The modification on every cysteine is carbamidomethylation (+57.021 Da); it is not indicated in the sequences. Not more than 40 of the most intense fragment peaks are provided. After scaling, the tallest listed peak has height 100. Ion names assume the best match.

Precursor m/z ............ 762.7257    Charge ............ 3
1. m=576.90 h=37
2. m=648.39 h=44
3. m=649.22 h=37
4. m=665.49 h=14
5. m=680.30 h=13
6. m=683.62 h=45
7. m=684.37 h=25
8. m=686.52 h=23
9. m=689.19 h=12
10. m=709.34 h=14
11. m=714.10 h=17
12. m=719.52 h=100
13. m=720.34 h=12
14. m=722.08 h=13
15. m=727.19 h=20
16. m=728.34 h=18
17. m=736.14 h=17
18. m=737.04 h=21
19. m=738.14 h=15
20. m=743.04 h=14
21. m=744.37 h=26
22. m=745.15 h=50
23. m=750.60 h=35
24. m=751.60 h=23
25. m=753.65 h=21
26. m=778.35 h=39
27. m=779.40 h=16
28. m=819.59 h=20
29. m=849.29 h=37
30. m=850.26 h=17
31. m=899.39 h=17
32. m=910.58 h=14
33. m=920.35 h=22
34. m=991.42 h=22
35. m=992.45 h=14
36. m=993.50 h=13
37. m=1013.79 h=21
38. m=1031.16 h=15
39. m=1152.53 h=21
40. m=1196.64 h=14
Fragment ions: 648.39 = b13^2; 649.22 = y6; 683.62 = b14^2; 719.52 = b15^2; 778.35 = y7; 779.40 = y7 M+1; 819.59 = b17^2; 849.29 = y8; 850.26 = y8 M+1; 899.39 = b18^2; 920.35 = y9; 991.42 = y10; 992.45 = y10 M+1; 1013.79 = b20^2; 1196.64 = b12
Best match: VGETLAALAQLEVAAAECLDGGK, strong
PTMs: only the fixed ones
Mass error: -0.9 ppm
Intensity explained: 48%
Backbone bonds with an ion: 8 of 22

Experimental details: Cleavage enzyme: trypsin. Method used for fragmentation: CID. Expect fragment mass errors of up to 0.5 m/z.